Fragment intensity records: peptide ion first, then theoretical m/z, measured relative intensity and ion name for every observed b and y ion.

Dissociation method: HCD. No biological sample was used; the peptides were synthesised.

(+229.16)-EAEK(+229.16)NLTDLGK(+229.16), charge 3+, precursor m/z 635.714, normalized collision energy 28
433.297 125 y2
515.800 125 b5++
546.381 500 y3
572.342 375 b6++
622.866 250 b7++
673.924 125 y8++
680.380 999 b8++

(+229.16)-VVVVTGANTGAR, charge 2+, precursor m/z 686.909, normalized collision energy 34
175.119 240 y1
303.178 30 y3
329.239 999 b1
404.225 30 y4
428.307 659 b2
527.375 480 b3
589.305 30 y6
626.444 380 b4
646.327 160 y7
727.492 150 b5
747.374 340 y8
784.513 120 b6
846.443 450 y9
855.550 130 b7
945.511 509 y10
969.593 80 b8
1044.580 879 y11
1070.641 40 b9
1127.662 20 b10
1198.699 80 b11

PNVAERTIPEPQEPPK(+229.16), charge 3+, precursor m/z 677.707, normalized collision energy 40
212.103 380 b2
237.168 140 y2++
285.694 230 y3++
311.171 100 b3
334.180 10 b6++
376.276 859 y1
382.208 30 b4
384.704 30 b7++
441.246 20 b8++
473.328 999 y2
489.772 30 b9++
511.251 20 b5
527.293 10 y7++
554.293 20 b10++
570.381 829 y3
667.352 80 b6
699.424 100 y4
768.400 160 b7
825.457 20 y12++
827.482 20 y5
860.975 20 y13++
881.484 200 b8
910.509 20 y14++
924.535 60 y6
967.531 20 y15++
978.537 20 b9
1053.578 20 y7
1107.579 360 b10
1150.631 20 y8
1332.691 20 b12
1461.733 30 b13

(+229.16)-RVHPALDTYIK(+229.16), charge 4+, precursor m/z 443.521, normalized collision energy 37
245.184 10 y2++
264.168 10 b5+++
311.703 90 b3++
360.229 80 b4++
376.276 979 y1
386.271 40 b1
395.748 380 b5++
452.290 170 b6++
489.360 539 y2
509.803 999 b7++
560.327 210 b8++
622.399 130 b3
641.859 20 b9++
652.423 40 y3
790.489 20 b5
1018.600 40 b7

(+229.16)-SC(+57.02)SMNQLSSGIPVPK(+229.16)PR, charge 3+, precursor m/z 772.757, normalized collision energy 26
272.172 40 y2
317.202 20 b1
363.745 110 y4++
461.805 619 y6++
477.233 20 b2
518.347 40 y7++
546.858 50 y8++
564.265 50 b3
590.374 50 y9++
633.890 70 y10++
690.432 40 y11++
695.305 80 b4
726.482 160 y4
809.348 80 b5
811.483 20 y13++
825.551 30 y5
877.003 10 y14++
920.519 20 y15++
922.604 999 y6
937.407 200 b6
1000.535 40 y16++
1023.050 30 b15++
1035.688 20 y7
1050.491 80 b7
1071.576 10 b16++
1092.709 40 y8
1137.523 30 b8
1179.741 50 y9
1224.555 20 b9
1266.773 80 y10
1281.577 160 b10
1379.857 20 y11
1394.661 120 b11
1590.782 10 b13

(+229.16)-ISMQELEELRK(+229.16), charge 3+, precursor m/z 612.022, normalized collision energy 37
323.234 768 y3++
343.254 615 b1
376.276 999 y1
387.755 307 y4++
430.286 154 b2
452.277 77 y5++
508.819 384 y6++
561.327 230 b3
637.369 77 y8++
689.385 307 b4
702.890 77 y9++
729.895 77 b10++
746.406 845 y10++
818.428 615 b5
903.546 77 y5
931.512 230 b6
1016.630 77 y6
1060.555 230 b7
1145.673 77 y7
1189.597 230 b8

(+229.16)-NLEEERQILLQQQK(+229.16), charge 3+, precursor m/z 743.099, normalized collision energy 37
344.213 666 b1
376.276 999 y1
457.297 400 b2
500.767 466 b6++
504.334 666 y2
564.796 333 b7++
586.340 733 b3
614.385 67 y8++
621.338 400 b8++
632.393 599 y3
677.880 400 b9++
692.435 400 y9++
715.382 799 b4
734.422 266 b10++
756.957 533 y10++
760.451 666 y4
798.451 333 b11++
821.478 200 y11++
844.425 466 b5
862.481 333 b12++
873.536 666 y5
885.999 200 y12++
926.510 266 b13++
942.541 266 y13++
986.620 400 y6
1000.526 133 b6
1099.704 133 y7
1227.762 133 y8
1241.669 67 b8
1354.753 133 b9
1467.837 133 b10
1595.895 67 b11